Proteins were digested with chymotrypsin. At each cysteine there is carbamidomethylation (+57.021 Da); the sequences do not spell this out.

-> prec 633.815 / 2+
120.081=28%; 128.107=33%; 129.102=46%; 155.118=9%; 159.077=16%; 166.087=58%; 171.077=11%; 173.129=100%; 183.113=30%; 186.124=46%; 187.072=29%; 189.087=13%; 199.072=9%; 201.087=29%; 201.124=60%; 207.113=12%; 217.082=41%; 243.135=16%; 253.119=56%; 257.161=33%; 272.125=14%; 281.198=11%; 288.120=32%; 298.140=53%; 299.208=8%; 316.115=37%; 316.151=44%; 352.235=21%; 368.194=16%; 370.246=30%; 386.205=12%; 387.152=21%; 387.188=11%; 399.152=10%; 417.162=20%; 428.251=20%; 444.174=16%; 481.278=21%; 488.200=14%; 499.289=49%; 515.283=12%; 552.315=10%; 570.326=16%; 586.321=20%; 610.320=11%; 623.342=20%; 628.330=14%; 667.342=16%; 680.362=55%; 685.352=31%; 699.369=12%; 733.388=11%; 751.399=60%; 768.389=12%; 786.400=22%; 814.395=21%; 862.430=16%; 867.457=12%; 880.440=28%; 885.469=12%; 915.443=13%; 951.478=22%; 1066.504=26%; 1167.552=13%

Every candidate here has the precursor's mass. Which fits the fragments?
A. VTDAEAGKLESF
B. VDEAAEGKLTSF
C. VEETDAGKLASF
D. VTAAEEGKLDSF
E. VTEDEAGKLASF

VTDAEAGKLESF, choice A.

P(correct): 99%
Ion assignments:
mz,ion
120.081,immonium F
159.077,internal DA-CO
166.087,y(1)
173.129,a(2)
183.113,b(2)-H2O
186.124,internal GK
187.072,internal DA
189.087,internal TD-CO
199.072,internal TD-H2O
201.087,internal AE
201.124,b(2)
217.082,internal TD
243.135,internal LE
253.119,y(2)
257.161,internal AGK
272.125,internal AEA
288.120,internal TDA
298.140,b(3)-H2O
299.208,internal GKL
316.115,internal DAE
316.151,b(3)
370.246,internal AGKL
386.205,internal EAGK
387.152,internal DAEA
387.188,b(4)
417.162,internal TDAE
428.251,internal GKLE
623.342,y(5)
680.362,y(6)
733.388,y(7)-H2O
751.399,y(7)
862.430,y(8)-H2O
867.457,b(9)-H2O
880.440,y(8)
885.469,b(9)
951.478,y(9)
1066.504,y(10)
1167.552,y(11)